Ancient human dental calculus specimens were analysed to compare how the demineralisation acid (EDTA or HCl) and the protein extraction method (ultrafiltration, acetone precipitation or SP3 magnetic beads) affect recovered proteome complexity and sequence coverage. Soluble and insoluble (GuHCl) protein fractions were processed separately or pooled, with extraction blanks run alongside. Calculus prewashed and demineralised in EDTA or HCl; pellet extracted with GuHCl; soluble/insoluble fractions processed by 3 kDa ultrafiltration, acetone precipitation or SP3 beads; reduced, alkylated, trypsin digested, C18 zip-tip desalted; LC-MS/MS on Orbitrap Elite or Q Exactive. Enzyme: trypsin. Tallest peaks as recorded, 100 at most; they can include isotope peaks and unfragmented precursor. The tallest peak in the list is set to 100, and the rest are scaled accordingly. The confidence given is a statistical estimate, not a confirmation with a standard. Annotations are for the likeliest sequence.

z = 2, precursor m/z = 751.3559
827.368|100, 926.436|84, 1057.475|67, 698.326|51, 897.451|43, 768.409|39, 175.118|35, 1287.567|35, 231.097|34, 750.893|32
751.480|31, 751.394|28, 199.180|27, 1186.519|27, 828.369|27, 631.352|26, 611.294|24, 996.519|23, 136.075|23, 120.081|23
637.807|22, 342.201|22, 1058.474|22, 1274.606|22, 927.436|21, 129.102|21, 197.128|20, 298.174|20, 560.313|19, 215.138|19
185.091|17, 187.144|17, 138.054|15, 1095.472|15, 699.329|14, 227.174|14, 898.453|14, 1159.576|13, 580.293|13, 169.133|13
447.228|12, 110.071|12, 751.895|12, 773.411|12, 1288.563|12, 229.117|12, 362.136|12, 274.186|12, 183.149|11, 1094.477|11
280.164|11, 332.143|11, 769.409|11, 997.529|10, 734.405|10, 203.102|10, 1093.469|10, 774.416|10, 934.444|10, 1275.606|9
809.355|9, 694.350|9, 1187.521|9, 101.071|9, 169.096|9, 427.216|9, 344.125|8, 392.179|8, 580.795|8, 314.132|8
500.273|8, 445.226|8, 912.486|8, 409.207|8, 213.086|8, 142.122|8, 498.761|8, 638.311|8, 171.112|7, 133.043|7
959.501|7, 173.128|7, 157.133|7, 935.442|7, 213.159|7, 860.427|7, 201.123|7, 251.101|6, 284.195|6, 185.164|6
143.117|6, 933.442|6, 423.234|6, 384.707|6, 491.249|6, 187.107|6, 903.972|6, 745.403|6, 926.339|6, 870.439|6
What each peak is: y1 = 175.118; y3 = 423.234; y5 = 611.294; y6 = 698.326; y7 = 827.368; y8 = 926.436; y9 = 1057.475; y10 = 1186.519; y11 = 1287.567; b2 = 215.138; b4 = 445.226; y7-H2O = 809.355; b2-H2O = 197.128; b3-H2O = 298.174; b4-H2O = 427.216; a2 = 187.144; internal-TTE-H2O = 314.132; internal-TTE = 332.143; internal-TEM-H2O = 344.125; internal-TEM = 362.136; F immonium = 120.081; y6 isotope = 699.329; y7 isotope = 828.369; y8 isotope = 927.436; y9 isotope = 1058.474; y10 isotope = 1187.521; y11 isotope = 1288.563
Plausible peptides: {"LTTEMVESGMFTR": "99%"}
PTMs: none; Precursor mass error: +1.3 ppm; Intensity explained: 42%; Bond coverage: 9 of 12; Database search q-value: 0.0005; Order not fixed by the main ion series: L1-T2, G9-M10, F11-T12